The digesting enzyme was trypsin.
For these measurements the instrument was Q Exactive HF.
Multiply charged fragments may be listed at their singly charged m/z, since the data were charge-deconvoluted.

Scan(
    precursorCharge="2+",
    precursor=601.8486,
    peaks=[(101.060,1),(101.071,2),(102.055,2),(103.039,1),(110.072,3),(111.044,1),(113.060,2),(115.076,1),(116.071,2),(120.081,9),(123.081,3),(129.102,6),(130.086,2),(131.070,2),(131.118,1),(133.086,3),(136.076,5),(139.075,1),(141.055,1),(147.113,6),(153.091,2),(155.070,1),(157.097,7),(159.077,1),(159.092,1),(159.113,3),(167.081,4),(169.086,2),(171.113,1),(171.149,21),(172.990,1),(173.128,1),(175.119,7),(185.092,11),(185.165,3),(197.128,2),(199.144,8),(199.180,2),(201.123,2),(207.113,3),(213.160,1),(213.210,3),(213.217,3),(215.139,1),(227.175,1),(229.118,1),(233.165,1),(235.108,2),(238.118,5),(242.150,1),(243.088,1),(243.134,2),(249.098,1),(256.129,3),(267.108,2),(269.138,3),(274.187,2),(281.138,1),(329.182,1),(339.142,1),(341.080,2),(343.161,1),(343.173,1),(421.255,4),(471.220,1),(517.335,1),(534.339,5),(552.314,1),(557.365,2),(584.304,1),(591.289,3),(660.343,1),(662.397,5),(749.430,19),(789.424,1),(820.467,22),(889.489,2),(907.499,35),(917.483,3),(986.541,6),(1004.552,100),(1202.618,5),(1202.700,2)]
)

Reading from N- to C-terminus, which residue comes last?
R = arginine.

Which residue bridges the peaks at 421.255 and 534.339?
Peak-to-peak difference 113.084; matches leucine or isoleucine (L/I), residue mass 113.084.

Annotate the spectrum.
175.12: y(1) +R
274.19: y(2) +V
421.26: y(3) +F
534.34: y(4) +L
662.40: y(5) +Q
749.43: y(6) +S
820.47: y(7) +A
907.50: y(8) +S
1004.55: y(9) +P
552.31: y(10) 2+ +V
199.14: b(2) +VV
889.49: y(8)-H2O
986.54: y(9)-H2O
171.15: a(2)
157.10: internal PS-CO
159.08: internal SA
167.08: internal PS-H2O
185.09: internal PS
197.13: internal VP
238.12: internal PSA-H2O
242.15: internal QL
256.13: internal PSA
329.18: internal SQL
343.16: internal PSAS
471.22: internal PSASQ
584.30: internal PSASQL
101.07: imm(Q)
120.08: imm(F)

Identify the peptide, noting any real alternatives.
VVPSASQLFVR - very high, 99%

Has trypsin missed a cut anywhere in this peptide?
The peptide contains none.

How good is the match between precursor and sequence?
That is an error of +0.6 ppm, since the calculated m/z is 601.8482.

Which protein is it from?
SH3KBP1-binding protein 1 (SHKBP1, Q8TBC3), residues 513 to 523.

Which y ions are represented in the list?
y1, y2, y3, y4, y5, y6, y7, y8, y9 and y10.